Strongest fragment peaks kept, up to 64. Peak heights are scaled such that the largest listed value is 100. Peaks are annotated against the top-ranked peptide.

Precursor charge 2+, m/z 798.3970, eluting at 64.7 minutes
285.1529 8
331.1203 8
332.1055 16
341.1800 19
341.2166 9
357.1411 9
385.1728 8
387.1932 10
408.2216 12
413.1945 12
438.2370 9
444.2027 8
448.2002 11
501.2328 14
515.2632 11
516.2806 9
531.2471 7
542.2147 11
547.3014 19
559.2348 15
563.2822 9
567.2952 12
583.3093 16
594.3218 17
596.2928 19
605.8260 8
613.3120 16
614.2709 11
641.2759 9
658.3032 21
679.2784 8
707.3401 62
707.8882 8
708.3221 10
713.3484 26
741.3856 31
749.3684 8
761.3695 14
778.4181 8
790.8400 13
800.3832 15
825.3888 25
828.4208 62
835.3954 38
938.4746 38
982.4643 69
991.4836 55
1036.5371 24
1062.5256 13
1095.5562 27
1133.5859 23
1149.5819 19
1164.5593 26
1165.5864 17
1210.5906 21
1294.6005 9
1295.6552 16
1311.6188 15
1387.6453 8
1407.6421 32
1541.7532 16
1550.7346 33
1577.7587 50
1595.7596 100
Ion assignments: parent at 1595.7596 | y8 at 938.4746 | y7 at 825.3888 | b6 at 658.3032 | y10 at 1165.5864 | y5 at 594.3218 | y10²⁺ at 583.3093 | b3 at 332.1055 | b5 at 559.2348 | y3 at 408.2216 | y7²⁺ at 413.1945 | b5-NH3 at 542.2147 | b6-NH3 at 641.2759
Likeliest peptide: SDEVQVIC(+57.02)ASVNFK
Confidence: 0.90
Modifications: carbamidomethylation on C8 | Calculated monoisotopic mass: 1594.7661 Da | Mass error: +8.4 ppm | Matched intensity: 24% | Bonds covered: 7 of 13

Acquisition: Protein cleavage by trypsin. The mass spectrometer used for acquisition was timsTOF Pro.